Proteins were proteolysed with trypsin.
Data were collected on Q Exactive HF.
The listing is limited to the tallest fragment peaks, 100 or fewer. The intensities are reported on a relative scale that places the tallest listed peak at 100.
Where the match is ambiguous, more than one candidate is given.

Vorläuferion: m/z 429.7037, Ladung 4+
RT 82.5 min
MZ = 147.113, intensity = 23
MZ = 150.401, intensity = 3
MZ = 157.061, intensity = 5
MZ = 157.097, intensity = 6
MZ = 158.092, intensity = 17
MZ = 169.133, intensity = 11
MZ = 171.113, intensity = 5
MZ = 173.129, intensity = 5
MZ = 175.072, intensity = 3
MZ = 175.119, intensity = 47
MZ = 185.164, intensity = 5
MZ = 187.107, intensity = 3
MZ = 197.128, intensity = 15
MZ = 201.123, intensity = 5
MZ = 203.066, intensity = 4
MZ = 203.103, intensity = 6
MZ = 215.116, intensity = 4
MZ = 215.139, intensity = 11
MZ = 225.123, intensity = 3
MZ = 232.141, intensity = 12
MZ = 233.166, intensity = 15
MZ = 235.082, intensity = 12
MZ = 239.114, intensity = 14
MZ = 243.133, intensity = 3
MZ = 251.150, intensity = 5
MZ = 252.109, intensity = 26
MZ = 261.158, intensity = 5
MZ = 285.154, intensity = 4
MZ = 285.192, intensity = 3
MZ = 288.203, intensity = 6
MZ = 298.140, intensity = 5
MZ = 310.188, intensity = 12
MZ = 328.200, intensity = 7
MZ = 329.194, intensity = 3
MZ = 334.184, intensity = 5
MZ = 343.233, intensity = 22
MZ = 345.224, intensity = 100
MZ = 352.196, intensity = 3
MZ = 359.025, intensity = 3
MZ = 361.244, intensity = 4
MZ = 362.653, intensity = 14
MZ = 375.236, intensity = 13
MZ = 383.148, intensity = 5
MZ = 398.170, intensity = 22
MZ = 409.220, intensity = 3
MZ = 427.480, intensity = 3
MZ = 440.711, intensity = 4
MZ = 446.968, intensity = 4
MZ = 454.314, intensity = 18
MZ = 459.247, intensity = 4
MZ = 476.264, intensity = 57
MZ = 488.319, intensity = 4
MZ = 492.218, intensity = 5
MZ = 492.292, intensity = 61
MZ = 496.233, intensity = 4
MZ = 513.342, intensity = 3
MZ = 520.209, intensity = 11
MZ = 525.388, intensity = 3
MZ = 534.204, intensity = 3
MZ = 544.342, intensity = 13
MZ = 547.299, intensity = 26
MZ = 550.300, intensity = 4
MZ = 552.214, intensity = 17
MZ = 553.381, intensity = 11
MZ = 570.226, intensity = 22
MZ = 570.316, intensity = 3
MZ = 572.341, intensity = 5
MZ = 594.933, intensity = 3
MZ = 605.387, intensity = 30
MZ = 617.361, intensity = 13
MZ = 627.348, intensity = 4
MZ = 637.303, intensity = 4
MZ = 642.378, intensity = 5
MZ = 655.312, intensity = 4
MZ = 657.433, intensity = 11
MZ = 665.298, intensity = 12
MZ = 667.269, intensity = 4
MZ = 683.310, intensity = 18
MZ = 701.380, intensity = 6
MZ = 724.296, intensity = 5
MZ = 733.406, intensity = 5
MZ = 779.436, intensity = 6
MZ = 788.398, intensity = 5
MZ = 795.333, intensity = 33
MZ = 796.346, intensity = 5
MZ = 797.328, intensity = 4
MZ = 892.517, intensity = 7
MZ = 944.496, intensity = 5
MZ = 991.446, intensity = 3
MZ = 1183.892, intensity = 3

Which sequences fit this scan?
NHMHFGAITC[Carbamidomethyl]AMGIR
Conf.: 0.99
Not ruled out: none

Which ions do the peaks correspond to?
345.224 [y3] | 476.264 [y4] | 175.119 [y1] | 795.333 [b7] | 547.299 [y5] | 252.109 [b2] | 398.170 [b7²⁺] | 158.092 [y1-NH3] | 197.128 [int. IT-H2O] | 362.653 [b6²⁺] | 235.082 [b2-NH3] | 520.209 [b4] | 215.139 [int. IT] | 328.200 [y3-NH3] | 288.203 [y2] | 724.296 [b6] | 171.113 [int. GI] | 383.148 [b3] | 496.233 [b9-H2O²⁺] | 667.269 [b5] | 991.446 [b9-H2O]

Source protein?
FACT complex subunit SPT16 (SUPT16H, Q9Y5B9), residues 264 to 278.